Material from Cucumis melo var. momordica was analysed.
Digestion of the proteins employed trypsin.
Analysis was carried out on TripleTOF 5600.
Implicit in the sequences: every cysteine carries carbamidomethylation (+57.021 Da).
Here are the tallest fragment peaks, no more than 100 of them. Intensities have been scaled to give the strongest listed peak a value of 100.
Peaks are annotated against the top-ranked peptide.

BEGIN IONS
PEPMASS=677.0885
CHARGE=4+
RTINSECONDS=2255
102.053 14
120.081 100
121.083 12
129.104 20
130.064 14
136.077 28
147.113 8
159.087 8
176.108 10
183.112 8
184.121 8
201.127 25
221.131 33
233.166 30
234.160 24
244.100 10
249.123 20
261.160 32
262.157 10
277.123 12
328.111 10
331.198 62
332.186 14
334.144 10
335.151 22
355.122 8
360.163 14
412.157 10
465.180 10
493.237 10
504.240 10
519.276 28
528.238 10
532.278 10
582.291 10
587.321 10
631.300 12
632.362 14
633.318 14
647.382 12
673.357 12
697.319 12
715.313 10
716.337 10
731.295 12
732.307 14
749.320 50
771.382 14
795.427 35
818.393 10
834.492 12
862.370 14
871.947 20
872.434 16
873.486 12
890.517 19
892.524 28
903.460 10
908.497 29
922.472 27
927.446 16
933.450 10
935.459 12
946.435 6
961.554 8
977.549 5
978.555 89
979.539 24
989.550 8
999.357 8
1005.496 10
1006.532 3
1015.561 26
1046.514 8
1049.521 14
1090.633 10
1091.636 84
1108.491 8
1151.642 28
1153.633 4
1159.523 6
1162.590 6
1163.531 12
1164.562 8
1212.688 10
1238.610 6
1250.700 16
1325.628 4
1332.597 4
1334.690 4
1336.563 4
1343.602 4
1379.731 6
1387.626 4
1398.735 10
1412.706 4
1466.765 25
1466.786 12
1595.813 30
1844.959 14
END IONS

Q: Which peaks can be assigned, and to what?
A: 147.113 -> y1, 331.198 -> y3, 519.276 -> y5, 632.362 -> y6, 795.427 -> y7, 908.497 -> y8, 1151.642 -> y10, 1250.700 -> y11, 1379.731 -> y12, 1466.765 -> y13, 1595.813 -> y14, 871.947 -> y15^2+, 922.472 -> y16^2+, 249.123 -> b2, 749.320 -> b7, 129.104 -> y1-18, 731.295 -> b7-18, 221.131 -> a2, 120.081 -> F immonium, 136.077 -> Y immonium, 121.083 -> F immonium M+1

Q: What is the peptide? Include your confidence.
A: FTEQGDALTFESEVDKIYLSTPSK (near certain, 99%)